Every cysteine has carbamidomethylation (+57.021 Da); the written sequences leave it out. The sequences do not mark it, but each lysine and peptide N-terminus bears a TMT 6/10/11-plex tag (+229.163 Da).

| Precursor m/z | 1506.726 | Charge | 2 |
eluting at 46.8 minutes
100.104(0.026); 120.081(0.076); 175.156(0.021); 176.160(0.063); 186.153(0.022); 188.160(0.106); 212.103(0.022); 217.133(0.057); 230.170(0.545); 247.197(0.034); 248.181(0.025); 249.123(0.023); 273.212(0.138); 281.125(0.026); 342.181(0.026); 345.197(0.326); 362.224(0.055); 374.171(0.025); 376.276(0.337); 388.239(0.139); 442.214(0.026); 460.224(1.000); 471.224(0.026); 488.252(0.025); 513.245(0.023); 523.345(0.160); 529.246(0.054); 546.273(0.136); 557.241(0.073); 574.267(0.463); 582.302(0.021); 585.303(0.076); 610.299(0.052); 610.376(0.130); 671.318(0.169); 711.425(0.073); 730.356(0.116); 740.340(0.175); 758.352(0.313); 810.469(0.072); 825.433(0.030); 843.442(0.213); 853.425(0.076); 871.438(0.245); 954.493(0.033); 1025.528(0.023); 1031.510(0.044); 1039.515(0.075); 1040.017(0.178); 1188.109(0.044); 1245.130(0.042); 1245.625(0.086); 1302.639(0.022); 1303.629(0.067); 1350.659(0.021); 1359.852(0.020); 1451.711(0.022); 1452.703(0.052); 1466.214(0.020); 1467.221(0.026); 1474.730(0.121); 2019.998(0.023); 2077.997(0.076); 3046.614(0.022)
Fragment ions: 376.276 -> y1; 523.345 -> y2; 610.376 -> y3; 711.425 -> y4; 345.197 -> b1; 460.224 -> b2; 574.267 -> b3; 671.318 -> b4; 758.352 -> b5; 871.438 -> b6; 954.493 -> y6-CH4SO; 1025.528 -> y7-CH4SO; 1451.711 -> y11-CH4SO; 442.214 -> b2-H2O; 557.241 -> b3-NH3; 740.340 -> b5-H2O; 853.425 -> b6-H2O; 2077.997 -> b17-CH4SO; 546.273 -> a3; 730.356 -> a5; 843.442 -> a6; 1474.730 -> prec-CH4SO(2+); 212.103 -> int(NP); 342.181 -> int(PPF); 374.171 -> int(PFE); 471.224 -> int(PPFE); 120.081 -> imm F; 230.170 -> cleaved tag
Rank 1: DDNPSLPPFERPEAEAM(+15.99)CTSFK [0.90]
Monoisotopic mass: 3011.4411 Da | Share of listed intensity explained: 73% | Backbone bonds with an ion: 10 of 21 | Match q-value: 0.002 | Taxon: Mus musculus | Precursor neutral mass: 3011.437 Da

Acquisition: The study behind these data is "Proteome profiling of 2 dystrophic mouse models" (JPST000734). Derived from Mus musculus. Sample details: strain: C57BL/6 background; material: tibialis anterior muscle; health: mixed: healthy and Duchenne muscular dystrophy models; time: 16 weeks of age; multiplexed genotypes: wild type, mdx, mdx52 (3 mice each); fraction: IEF fraction 25. Peptides were generated by digestion with trypsin. Mass spectrometer: Q Exactive. Fragmentation method: HCD.